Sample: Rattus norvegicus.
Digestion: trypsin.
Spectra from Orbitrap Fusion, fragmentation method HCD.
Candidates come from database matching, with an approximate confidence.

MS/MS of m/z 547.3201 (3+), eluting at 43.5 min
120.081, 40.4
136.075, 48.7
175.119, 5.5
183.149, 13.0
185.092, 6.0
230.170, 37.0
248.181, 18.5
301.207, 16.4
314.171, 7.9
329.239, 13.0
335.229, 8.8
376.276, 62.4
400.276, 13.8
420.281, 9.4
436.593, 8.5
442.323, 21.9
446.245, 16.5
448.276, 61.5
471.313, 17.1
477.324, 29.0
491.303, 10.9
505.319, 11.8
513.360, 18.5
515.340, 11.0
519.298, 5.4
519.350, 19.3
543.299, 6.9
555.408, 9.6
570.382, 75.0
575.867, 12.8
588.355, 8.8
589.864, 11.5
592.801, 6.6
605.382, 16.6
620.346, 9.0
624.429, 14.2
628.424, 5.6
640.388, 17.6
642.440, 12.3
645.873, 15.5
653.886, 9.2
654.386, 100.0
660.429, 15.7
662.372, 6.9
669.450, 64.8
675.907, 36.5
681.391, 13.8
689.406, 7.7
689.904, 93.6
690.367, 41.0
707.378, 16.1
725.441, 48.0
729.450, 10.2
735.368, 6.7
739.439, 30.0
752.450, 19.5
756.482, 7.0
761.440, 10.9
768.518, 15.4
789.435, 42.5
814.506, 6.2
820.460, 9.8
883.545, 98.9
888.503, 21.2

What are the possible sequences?
[TMT6plex]-SEPFVVFQTK[TMT6plex]
Estimated probability: 99%

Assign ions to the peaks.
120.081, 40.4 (imm. F)
136.075, 48.7 (unknown)
175.119, 5.5 (unknown)
183.149, 13.0 (unknown)
185.092, 6.0 (unknown)
230.170, 37.0 (tag ion)
248.181, 18.5 (unknown)
301.207, 16.4 (unknown)
314.171, 7.9 (unknown)
329.239, 13.0 (unknown)
335.229, 8.8 (unknown)
376.276, 62.4 (y1)
400.276, 13.8 (unknown)
420.281, 9.4 (unknown)
436.593, 8.5 (unknown)
442.323, 21.9 (unknown)
446.245, 16.5 (b2)
448.276, 61.5 (unknown)
471.313, 17.1 (unknown)
477.324, 29.0 (y2)
491.303, 10.9 (unknown)
505.319, 11.8 (unknown)
513.360, 18.5 (unknown)
515.340, 11.0 (unknown)
519.298, 5.4 (unknown)
519.350, 19.3 (unknown)
543.299, 6.9 (b3)
555.408, 9.6 (unknown)
570.382, 75.0 (unknown)
575.867, 12.8 (unknown)
588.355, 8.8 (y3-NH3)
589.864, 11.5 (unknown)
592.801, 6.6 (unknown)
605.382, 16.6 (y3)
620.346, 9.0 (unknown)
624.429, 14.2 (unknown)
628.424, 5.6 (unknown)
640.388, 17.6 (unknown)
642.440, 12.3 (unknown)
645.873, 15.5 (unknown)
653.886, 9.2 (unknown)
654.386, 100.0 (unknown)
660.429, 15.7 (unknown)
662.372, 6.9 (a4)
669.450, 64.8 (unknown)
675.907, 36.5 (unknown)
681.391, 13.8 (unknown)
689.406, 7.7 (unknown)
689.904, 93.6 (unknown)
690.367, 41.0 (b4)
707.378, 16.1 (unknown)
725.441, 48.0 (unknown)
729.450, 10.2 (unknown)
735.368, 6.7 (unknown)
739.439, 30.0 (unknown)
752.450, 19.5 (y4)
756.482, 7.0 (unknown)
761.440, 10.9 (a5)
768.518, 15.4 (unknown)
789.435, 42.5 (b5)
814.506, 6.2 (unknown)
820.460, 9.8 (unknown)
883.545, 98.9 (unknown)
888.503, 21.2 (b6)

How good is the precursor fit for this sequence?
Since the calculated m/z is 547.3202, the error works out to -0.1 ppm.

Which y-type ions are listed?
y1, y2, y3 and y4.